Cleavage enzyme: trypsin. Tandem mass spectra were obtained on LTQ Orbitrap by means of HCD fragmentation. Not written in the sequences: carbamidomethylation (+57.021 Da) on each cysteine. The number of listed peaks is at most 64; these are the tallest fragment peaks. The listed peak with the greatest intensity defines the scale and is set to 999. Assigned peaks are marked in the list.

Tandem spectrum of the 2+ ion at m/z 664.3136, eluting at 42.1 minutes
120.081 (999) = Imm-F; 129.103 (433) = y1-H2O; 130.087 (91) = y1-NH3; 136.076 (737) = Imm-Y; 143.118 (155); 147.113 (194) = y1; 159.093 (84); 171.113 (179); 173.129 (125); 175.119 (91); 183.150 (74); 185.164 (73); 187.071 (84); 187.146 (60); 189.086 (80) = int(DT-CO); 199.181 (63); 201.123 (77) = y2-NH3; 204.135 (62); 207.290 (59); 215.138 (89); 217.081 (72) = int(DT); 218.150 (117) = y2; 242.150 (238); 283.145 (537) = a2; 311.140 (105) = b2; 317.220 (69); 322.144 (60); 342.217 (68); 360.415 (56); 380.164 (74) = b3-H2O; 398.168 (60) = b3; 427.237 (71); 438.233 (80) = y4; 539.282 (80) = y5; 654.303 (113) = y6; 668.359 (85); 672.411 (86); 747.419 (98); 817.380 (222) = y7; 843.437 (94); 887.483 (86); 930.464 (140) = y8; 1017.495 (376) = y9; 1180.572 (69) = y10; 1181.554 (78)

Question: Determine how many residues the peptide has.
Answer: Residues: 11.

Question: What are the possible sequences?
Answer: FYSLYDTGYAK 99%

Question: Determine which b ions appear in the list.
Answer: b2 and b3.

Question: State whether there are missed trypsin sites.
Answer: No site was missed.

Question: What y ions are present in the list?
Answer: y1, y2, y4, y5, y6, y7, y8, y9 and y10.